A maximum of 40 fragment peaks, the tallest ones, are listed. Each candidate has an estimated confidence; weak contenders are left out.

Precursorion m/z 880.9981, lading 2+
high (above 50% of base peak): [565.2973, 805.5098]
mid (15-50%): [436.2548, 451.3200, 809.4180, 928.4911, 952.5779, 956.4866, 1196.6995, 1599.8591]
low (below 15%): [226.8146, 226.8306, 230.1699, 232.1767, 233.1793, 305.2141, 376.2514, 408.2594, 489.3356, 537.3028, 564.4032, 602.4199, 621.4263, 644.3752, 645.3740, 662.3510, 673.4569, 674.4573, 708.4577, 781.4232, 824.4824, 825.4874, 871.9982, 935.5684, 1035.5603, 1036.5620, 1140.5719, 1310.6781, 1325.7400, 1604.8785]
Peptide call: [TMTpro]-MEPFFPSGLK[TMTpro] (very high, 99%)
Calculated monoisotopic mass: 1759.9828 Da
Error: -0.7 ppm
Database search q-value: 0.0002
Precursor neutral mass: 1759.982 Da
Peak assignments:
m/z 805.5098: y5
m/z 565.2973: b2
m/z 956.4866: b5
m/z 1196.6995: y8
m/z 451.3200: y1
m/z 436.2548: b1
m/z 809.4180: b4
m/z 928.4911: a5
m/z 952.5779: y6
m/z 305.2141: cleaved tag
m/z 537.3028: a2
m/z 781.4232: a4
m/z 621.4263: y3
m/z 408.2594: a1
m/z 1310.6781: b9
m/z 708.4577: y4
m/z 564.4032: y2
m/z 1325.7400: y9
m/z 662.3510: b3
m/z 871.9982: p-H2O++
m/z 1140.5719: b7

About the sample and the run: The enzyme used for digestion was trypsin. Instrument = Orbitrap Fusion Lumos.